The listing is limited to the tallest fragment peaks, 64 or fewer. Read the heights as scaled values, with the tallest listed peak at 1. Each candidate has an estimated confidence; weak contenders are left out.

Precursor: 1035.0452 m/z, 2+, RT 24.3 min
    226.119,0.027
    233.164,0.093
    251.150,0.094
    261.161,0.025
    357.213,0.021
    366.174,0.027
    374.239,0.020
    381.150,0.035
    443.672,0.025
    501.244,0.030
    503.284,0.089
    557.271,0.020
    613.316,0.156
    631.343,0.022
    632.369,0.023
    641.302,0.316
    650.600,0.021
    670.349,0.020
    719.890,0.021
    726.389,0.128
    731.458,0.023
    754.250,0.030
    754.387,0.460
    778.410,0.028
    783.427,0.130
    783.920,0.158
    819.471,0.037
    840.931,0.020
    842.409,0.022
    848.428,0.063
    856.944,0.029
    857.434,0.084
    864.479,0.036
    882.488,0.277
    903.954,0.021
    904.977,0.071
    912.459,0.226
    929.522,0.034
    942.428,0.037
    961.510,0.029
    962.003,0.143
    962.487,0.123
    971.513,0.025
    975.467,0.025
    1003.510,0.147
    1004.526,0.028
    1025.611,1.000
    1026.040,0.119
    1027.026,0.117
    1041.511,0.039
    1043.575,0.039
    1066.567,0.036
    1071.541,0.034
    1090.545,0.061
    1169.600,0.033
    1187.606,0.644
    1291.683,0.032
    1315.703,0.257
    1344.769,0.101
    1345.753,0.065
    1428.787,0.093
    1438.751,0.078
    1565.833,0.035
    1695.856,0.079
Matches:
- FIQDHLKPSPQFQEQVK	confident, 99%
Chemical formula: C95H145N25O27
Calculated monoisotopic mass: 2068.0742 Da
Matched intensity: 64%
Backbone bonds with an ion: 15 of 16
Order taken from the database: P10-Q11
Explained peaks:
    226.119,0.027 [int(PQ)]
    233.164,0.093 [a2]
    251.150,0.094 [int(HL)]
    261.161,0.025 [b2]
    357.213,0.021 [y3-NH3]
    366.174,0.027 [unassigned]
    374.239,0.020 [y3]
    381.150,0.035 [int(QDH)]
    443.672,0.025 [unassigned]
    501.244,0.030 [int(PQFQ)]
    503.284,0.089 [y4]
    557.271,0.020 [int(PSPQF)]
    613.316,0.156 [unassigned]
    631.343,0.022 [y5]
    632.369,0.023 [unassigned]
    641.302,0.316 [b5]
    650.600,0.021 [unassigned]
    670.349,0.020 [unassigned]
    719.890,0.021 [b12++]
    726.389,0.128 [unassigned]
    731.458,0.023 [unassigned]
    754.250,0.030 [unassigned]
    754.387,0.460 [b6]
    778.410,0.028 [y6]
    783.427,0.130 [y13++]
    783.920,0.158 [b13++]
    819.471,0.037 [unassigned]
    840.931,0.020 [y14++]
    842.409,0.022 [unassigned]
    848.428,0.063 [b14++]
    856.944,0.029 [unassigned]
    857.434,0.084 [unassigned]
    864.479,0.036 [b7-H2O]
    882.488,0.277 [b7]
    903.954,0.021 [b15-NH3++]
    904.977,0.071 [y15++]
    912.459,0.226 [b15++]
    929.522,0.034 [unassigned]
    942.428,0.037 [unassigned]
    961.510,0.029 [y16++]
    962.003,0.143 [b16++]
    962.487,0.123 [unassigned]
    971.513,0.025 [unassigned]
    975.467,0.025 [unassigned]
    1003.510,0.147 [y8]
    1004.526,0.028 [unassigned]
    1025.611,1.000 [unassigned]
    1026.040,0.119 [parent-H2O++]
    1027.026,0.117 [unassigned]
    1041.511,0.039 [unassigned]
    1043.575,0.039 [unassigned]
    1066.567,0.036 [b9]
    1071.541,0.034 [unassigned]
    1090.545,0.061 [y9]
    1169.600,0.033 [y10-H2O]
    1187.606,0.644 [y10]
    1291.683,0.032 [b11]
    1315.703,0.257 [y11]
    1344.769,0.101 [unassigned]
    1345.753,0.065 [unassigned]
    1428.787,0.093 [y12]
    1438.751,0.078 [b12]
    1565.833,0.035 [y13]
    1695.856,0.079 [b14]

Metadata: In terms of species, the sample is from Homo sapiens. Sample conditions: run type: fraction series; strain: MHCC97H; material: cells; health: hepatocellular carcinoma; method: Q Exactive, data-dependent LC-MS/MS; fraction: fraction 10. Ion dissociation was performed by HCD.